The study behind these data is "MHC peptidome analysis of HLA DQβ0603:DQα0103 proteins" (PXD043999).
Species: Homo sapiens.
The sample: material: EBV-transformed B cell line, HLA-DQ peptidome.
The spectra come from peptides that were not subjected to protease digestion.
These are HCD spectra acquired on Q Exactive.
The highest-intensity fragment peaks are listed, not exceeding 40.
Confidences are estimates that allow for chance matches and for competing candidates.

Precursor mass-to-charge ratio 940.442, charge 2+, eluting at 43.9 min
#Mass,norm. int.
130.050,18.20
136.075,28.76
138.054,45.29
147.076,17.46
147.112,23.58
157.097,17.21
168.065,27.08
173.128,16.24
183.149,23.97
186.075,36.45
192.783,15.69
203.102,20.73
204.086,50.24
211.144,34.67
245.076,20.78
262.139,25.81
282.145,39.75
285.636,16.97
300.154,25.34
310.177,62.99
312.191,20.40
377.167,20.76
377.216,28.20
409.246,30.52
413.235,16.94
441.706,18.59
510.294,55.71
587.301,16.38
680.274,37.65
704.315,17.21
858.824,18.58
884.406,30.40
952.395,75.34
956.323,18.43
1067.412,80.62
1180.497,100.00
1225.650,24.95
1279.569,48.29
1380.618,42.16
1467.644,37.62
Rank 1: LPTTSTVIDGSQSTDDDK [0.99]
Mods: none; Formula: C76H126N20O35; Calculated monoisotopic mass: 1878.8694 Da; Bond coverage: 12 of 17; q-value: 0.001; From protein: Dyslexia-associated protein KIAA0319-like protein (KIAA0319L, Q8IZA0); Residues: 421-438; Observed mass: 1878.869 Da; Residues whose order the peaks leave open: L1-P2, G10-Q12, S13-D15
Marked peaks: y1 = 147.112, a2 = 183.149, TT internal = 203.102, b2 = 211.144, y2 = 262.139, PTT-H2O internal = 282.145, PTT internal = 300.154, b3 = 312.191, y3 = 377.167, b4 = 413.235, PTTSTV internal = 587.301, y6 = 680.274, y9 = 952.395, y10 = 1067.412, y11 = 1180.497, y12 = 1279.569, y13 = 1380.618, y14 = 1467.644